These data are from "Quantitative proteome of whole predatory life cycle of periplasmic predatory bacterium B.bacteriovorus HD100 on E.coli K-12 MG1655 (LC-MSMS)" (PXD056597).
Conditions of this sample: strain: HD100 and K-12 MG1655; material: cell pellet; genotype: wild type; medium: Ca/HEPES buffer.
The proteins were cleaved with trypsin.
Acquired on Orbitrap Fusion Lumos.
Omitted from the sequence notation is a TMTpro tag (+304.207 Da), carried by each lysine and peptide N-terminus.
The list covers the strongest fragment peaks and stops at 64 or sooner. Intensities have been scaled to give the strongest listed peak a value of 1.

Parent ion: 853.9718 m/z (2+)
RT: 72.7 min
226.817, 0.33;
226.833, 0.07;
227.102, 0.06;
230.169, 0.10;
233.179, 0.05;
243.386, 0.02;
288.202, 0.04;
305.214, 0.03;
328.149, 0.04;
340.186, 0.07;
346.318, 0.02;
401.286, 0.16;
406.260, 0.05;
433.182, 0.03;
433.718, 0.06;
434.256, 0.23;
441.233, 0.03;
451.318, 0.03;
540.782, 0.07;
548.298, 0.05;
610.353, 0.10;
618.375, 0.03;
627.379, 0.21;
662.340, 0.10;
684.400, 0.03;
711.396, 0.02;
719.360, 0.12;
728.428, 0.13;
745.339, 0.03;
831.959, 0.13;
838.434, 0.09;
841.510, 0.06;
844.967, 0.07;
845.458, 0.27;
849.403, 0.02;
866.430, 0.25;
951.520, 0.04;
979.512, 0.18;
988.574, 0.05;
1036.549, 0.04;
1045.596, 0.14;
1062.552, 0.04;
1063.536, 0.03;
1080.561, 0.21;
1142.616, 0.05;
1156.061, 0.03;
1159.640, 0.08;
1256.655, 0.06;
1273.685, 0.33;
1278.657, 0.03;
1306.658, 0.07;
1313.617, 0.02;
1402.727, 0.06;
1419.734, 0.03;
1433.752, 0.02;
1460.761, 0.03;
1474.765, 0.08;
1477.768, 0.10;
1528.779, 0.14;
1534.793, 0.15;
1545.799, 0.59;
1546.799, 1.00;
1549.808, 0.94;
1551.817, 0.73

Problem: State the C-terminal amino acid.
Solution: Arginine [R].

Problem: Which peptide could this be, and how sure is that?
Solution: ENNGFITPEIIR [almost certain, 99%]

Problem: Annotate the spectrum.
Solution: 288.20 is y2 | 305.21 is cleaved tag | 328.15 is int TPE | 340.19 is int PEI | 401.29 is y3 | 406.26 is a1 | 433.18 is int NNGF | 434.26 is b1 | 441.23 is int ITPE | 548.30 is b2 | 610.35 is y5-NH3 | 627.38 is y5 | 662.34 is b3 | 711.40 is y6-NH3 | 719.36 is b4 | 728.43 is y6 | 838.43 is a5 | 841.51 is y7 | 844.97 is prec-H2O++ | 845.46 is prec-NH3++ | 849.40 is b5-NH3 | 866.43 is b5 | 951.52 is a6 | 979.51 is b6 | 988.57 is y8 | 1045.60 is y9 | 1062.55 is b7-H2O | 1063.54 is b7-NH3 | 1080.56 is b7 | 1142.62 is y10-NH3 | 1159.64 is y10 | 1256.66 is y11-NH3 | 1273.69 is y11 | 1278.66 is a9 | 1306.66 is b9 | 1419.73 is b10

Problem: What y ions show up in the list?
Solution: y2, y3, y5, y6, y7, y8, y9, y10 and y11.

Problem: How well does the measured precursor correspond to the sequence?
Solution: Taking 853.9735 as the calculated m/z, the error equals -1.9 ppm.